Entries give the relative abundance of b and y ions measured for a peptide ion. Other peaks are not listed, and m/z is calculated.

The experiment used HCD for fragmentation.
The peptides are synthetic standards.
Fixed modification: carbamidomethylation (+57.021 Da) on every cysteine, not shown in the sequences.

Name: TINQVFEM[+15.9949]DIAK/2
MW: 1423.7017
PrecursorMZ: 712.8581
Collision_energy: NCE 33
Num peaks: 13
147.113 449 y1
215.139 588 b2
218.150 211 y2
329.182 203 b3
331.234 80 y3
446.261 161 y4
457.241 185 b4
593.296 150 y5
722.339 225 y6
869.407 999 y7
968.476 468 y8
1096.534 80 y9
1210.577 290 y10

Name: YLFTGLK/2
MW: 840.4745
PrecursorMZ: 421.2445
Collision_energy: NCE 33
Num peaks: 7
147.113 496 y1
260.197 242 y2
277.155 139 b2
317.218 422 y3
418.266 489 y4
565.334 999 y5
678.419 435 y6

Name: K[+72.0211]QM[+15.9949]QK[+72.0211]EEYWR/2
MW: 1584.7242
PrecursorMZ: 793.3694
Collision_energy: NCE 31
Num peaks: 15
175.119 999 y1
329.182 685 b2
361.198 291 y2
476.217 515 b3
524.262 697 y3
604.276 143 b4
653.304 458 y4
693.311 328 y9++
782.347 648 y5
804.392 69 b5
933.435 25 b6
982.463 739 y6
1110.521 314 y7
1257.557 543 y8
1385.615 29 y9

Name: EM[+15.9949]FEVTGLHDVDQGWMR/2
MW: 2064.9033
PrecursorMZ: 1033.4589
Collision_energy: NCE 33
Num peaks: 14
175.119 999 y1
277.085 491 b2
424.154 193 b3
549.260 150 y4
572.254 298 y9++
677.319 967 y5
707.830 280 y12++
792.346 273 y6
891.414 511 y7
1006.441 561 y8
1143.500 945 y9
1313.606 647 y11
1414.653 750 y12
1513.722 245 y13

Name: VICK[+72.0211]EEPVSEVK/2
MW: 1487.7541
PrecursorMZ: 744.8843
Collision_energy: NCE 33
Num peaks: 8
147.113 587 y1
213.160 303 b2
246.181 195 y2
462.256 275 y4
658.377 913 y6
787.420 424 y7
916.462 999 y8
1116.578 524 y9

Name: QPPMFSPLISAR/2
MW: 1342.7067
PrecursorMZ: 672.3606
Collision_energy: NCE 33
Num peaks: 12
175.119 199 y1
226.119 999 b2
246.156 53 y2
323.171 8 b3
333.188 32 y3
446.272 14 y4
608.331 10 y11++
656.409 102 y6
743.441 151 y7
890.509 106 y8
1021.550 41 y9
1118.603 272 y10

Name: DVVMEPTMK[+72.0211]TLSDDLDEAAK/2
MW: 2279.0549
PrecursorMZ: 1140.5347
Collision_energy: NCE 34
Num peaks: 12
147.113 805 y1
218.150 576 y2
289.187 387 y3
314.171 563 b3
418.230 494 y4
533.257 408 y5
646.341 414 y6
876.395 453 y8
963.427 999 y9
1076.511 445 y10
1177.558 566 y11
1377.674 591 y12

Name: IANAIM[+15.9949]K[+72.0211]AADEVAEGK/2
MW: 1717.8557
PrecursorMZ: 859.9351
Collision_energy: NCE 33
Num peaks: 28
147.113 147 y1
185.128 340 b2
204.134 551 y2
299.171 999 b3
333.177 277 y3
370.208 864 b4
404.214 675 y4
445.217 14 y9++
483.293 105 b5
503.282 315 y5
545.275 22 y10++
618.792 148 y11++
630.328 62 b6
632.325 307 y6
675.334 66 y12++
747.352 304 y7
818.389 683 y8
830.444 54 b7
889.426 888 y9
901.481 42 b8
1087.545 34 b10
1089.542 728 y10
1216.588 32 b11
1236.578 786 y11
1349.662 251 y12
1420.699 92 y13
1534.742 47 y14
1605.779 17 y15